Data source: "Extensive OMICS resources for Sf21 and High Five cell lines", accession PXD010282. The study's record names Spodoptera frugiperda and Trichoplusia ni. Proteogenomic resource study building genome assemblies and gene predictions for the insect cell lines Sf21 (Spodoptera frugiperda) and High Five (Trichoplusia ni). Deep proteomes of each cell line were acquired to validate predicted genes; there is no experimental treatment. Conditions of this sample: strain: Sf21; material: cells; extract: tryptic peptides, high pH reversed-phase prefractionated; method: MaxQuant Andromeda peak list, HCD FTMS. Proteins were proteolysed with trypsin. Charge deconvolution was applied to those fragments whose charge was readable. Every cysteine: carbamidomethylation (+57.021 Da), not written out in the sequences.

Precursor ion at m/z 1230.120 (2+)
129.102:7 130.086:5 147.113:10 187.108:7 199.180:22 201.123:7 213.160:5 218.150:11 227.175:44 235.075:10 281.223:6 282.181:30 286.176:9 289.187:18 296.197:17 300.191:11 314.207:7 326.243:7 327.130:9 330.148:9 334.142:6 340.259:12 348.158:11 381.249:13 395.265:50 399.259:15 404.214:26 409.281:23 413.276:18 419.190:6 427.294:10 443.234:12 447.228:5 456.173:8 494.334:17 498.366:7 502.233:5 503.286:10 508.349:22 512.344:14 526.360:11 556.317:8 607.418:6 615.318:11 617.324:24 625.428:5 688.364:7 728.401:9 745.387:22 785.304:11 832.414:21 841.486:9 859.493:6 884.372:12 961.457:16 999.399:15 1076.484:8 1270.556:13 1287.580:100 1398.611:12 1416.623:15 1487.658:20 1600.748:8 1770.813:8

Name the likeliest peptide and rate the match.
#1 ILLSVVSM[Oxidation]LAEPNDESGANVDAAK, 0.99

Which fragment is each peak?
y1-18 = 129.10, y1-17 = 130.09, y1 = 147.11, internal SV = 187.11, a2 = 199.18, y2-17 = 201.12, y2 = 218.15, b2 = 227.18, internal SM[Oxidation] = 235.08, internal LSV-18 = 282.18, internal SVV = 286.18, y3 = 289.19, internal LLS-18 = 296.20, internal LSV = 300.19, internal LLS = 314.21, internal PND = 327.13, internal SM[Oxidation]L-18 = 330.15, internal VSM[Oxidation] = 334.14, b3 = 340.26, internal SM[Oxidation]L = 348.16, internal LSVV = 399.26, y4 = 404.21, b4-18 = 409.28, internal LLSV = 413.28, b4 = 427.29, internal VSM[Oxidation]L = 447.23, internal EPND = 456.17, a5 = 498.37, y5 = 503.29, b5-18 = 508.35, b5 = 526.36, b6-18 = 607.42, y6 = 617.32, b6 = 625.43, y7 = 688.36, y8 = 745.39, y9 = 832.41, b8-18 = 841.49, b8 = 859.49, y10 = 961.46, y11 = 1076.48, y13-17 = 1270.56, y13 = 1287.58, y14-18 = 1398.61, y14 = 1416.62, y15 = 1487.66, y16 = 1600.75, y18-64 = 1770.81

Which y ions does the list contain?
y1, y2, y3, y4, y5, y6, y7, y8, y9, y10, y11, y13, y14, y15 and y16.

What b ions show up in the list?
b2, b3, b4, b5, b6 and b8.

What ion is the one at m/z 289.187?
The peak at m/z 289.187 is y3: the last 3 residues (AAK), charge 1+.

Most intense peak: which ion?
The ion at m/z 1287.580 is y13, corresponding to the last 13 residues (PNDESGANVDAAK), charge 1+.